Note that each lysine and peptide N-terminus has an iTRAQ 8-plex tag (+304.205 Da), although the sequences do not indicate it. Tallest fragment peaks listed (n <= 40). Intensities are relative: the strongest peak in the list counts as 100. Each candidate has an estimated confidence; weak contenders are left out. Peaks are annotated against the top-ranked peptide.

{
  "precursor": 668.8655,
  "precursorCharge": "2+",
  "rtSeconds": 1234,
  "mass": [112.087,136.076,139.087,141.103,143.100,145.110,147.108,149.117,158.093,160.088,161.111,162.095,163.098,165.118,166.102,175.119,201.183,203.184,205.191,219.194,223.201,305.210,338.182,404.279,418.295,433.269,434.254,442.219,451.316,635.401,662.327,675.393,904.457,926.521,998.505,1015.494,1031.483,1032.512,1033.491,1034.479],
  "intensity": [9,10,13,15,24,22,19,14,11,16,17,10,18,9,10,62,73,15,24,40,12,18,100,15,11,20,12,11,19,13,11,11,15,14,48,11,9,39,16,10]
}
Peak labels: 175.119: y1, 662.327: y5, 904.457: y7, 433.269: b1, 675.393: b3, 158.093: y1-NH3, 112.087: immonium R-NH3, 305.210: intact tag
Suggested sequence: QLELENMR (probable)
Formula: C49[13C]7H97N16[15N]O18S | Share of listed intensity explained: 19% | Cleavages seen: 3 of 7 | Protein match: Switch-associated protein 70 (A0A3Q1EYH4) | Organism: Acanthochromis polyacanthus | Measured neutral mass: 1335.716 Da

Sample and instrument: The sample was prepared from Acanthochromis polyacanthus. The sample: material: whole brain; time: juvenile, 5 weeks old; extract: protein, tryptic peptides, SCX fractionated; mixed channels: control and elevated CO2 (short-term, long-term, inter-generational) for sensitive and tolerant parental phenotypes. The protein sample was treated with trypsin for digestion. The experiment used Q Exactive HF as its mass spectrometer.